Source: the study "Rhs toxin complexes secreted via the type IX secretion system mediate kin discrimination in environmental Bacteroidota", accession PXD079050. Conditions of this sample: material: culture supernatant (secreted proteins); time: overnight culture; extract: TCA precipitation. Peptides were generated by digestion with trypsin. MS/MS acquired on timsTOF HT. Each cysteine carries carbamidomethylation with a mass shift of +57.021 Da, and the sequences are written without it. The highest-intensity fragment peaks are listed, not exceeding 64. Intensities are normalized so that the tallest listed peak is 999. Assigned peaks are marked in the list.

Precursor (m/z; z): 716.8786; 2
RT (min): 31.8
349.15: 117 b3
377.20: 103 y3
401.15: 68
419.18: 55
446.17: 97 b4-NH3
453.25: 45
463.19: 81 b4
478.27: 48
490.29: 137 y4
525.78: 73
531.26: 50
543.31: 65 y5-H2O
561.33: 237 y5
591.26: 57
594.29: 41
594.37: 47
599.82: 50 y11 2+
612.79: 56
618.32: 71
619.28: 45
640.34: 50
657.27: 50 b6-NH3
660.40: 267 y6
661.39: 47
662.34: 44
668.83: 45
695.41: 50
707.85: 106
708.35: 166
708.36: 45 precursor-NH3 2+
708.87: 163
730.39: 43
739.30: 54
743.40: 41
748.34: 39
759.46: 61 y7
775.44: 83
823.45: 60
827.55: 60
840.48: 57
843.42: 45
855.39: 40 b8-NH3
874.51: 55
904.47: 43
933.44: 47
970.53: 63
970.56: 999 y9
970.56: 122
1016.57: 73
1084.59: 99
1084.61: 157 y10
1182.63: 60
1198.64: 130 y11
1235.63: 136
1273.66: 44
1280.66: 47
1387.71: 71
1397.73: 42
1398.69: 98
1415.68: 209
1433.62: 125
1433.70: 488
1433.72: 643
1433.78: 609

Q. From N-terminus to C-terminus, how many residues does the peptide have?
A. Residues: 13.

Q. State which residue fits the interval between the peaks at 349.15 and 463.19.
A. The observed gap, 114.04, agrees with the residue mass of asparagine (N), 114.04.

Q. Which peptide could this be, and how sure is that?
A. YANNPNVVALTEK
Match confidence: near certain, 99%

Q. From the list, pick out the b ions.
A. b3 and b4.

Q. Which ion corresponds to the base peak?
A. The signal at m/z 970.56 corresponds to y9, namely the last 9 residues (PNVVALTEK), charge 1+.

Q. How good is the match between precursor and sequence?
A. A theoretical m/z of 716.8752 puts the error at +4.8 ppm.

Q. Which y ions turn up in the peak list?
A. y3, y4, y5, y6, y7, y9, y10 and y11.